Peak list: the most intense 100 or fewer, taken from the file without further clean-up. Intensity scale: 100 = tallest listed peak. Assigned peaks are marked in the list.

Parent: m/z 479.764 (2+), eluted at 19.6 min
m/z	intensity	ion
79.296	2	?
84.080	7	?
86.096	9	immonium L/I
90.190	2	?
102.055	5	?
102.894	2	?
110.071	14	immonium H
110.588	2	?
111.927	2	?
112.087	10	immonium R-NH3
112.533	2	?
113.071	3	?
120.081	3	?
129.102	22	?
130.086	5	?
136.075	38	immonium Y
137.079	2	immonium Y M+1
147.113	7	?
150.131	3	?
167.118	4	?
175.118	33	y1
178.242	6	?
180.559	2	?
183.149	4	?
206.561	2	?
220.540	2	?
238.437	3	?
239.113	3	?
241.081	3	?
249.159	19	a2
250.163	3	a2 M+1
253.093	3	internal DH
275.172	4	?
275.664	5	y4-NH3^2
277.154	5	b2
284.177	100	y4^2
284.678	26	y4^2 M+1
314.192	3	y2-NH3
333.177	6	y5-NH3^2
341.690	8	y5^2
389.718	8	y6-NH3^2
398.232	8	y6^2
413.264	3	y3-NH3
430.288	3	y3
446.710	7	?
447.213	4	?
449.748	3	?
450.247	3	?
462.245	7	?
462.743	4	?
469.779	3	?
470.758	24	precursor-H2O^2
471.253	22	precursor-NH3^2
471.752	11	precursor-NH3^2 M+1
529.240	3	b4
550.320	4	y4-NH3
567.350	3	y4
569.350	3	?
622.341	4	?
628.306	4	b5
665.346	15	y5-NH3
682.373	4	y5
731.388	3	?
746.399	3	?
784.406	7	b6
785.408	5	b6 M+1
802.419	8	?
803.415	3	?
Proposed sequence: YLDHVRR [confident, 99%]
Modified residues: none
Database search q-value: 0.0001
Observed mass: 957.513 Da
Residues whose order the peaks leave open: none

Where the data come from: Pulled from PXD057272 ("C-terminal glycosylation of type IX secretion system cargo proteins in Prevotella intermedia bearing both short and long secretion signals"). The biological source of the sample is Prevotella intermedia ATCC 25611 = DSM 20706. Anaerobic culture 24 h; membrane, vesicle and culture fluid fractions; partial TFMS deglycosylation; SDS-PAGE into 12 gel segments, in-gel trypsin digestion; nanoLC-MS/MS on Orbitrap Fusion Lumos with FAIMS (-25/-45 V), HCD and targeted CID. The sample: strain: ATCC 25611; medium: brain-heart infusion and tryptic soy broth with hemin, vitamin K and cysteine; time: 24 h growth. Peptides were produced with trypsin as the protease. Instrument = Orbitrap Fusion Lumos.